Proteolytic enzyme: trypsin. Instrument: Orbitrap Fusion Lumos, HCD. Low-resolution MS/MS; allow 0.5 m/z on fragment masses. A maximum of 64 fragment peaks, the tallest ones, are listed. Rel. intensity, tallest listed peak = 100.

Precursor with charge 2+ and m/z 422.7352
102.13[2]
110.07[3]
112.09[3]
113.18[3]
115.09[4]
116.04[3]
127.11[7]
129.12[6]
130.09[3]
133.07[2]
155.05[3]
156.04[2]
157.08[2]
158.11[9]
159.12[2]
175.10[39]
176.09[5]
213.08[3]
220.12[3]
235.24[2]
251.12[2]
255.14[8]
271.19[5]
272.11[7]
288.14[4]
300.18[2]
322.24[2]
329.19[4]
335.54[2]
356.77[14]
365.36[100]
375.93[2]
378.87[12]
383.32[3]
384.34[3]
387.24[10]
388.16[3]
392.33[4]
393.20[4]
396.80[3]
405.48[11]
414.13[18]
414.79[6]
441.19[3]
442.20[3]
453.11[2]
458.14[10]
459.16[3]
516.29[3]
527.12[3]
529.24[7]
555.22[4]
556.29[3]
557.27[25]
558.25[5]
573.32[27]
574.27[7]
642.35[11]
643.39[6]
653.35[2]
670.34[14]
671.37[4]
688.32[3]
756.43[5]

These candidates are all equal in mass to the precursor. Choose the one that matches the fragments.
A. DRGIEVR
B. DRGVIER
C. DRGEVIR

Choose C, DRGEVIR. Counting the matched b and y ions gives 9 for A, 9 for B and 12 for C.

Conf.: 0.99
Labelled peaks:
y1-NH3+	158.11
y1+	175.10
b2-NH3+	255.14
y2-NH3+	271.19
b2+	272.11
y2+	288.14
b3+	329.19
y6++	365.36
y3+	387.24
y3+ isotope	388.16
b4-NH3+	441.19
b4+	458.14
b4+ isotope	459.16
y4+	516.29
a5+	529.24
b5+	557.27
b5+ isotope	558.25
y5+	573.32
y5+ isotope	574.27
a6+	642.35
b6-NH3+	653.35
b6+	670.34
b6+ isotope	671.37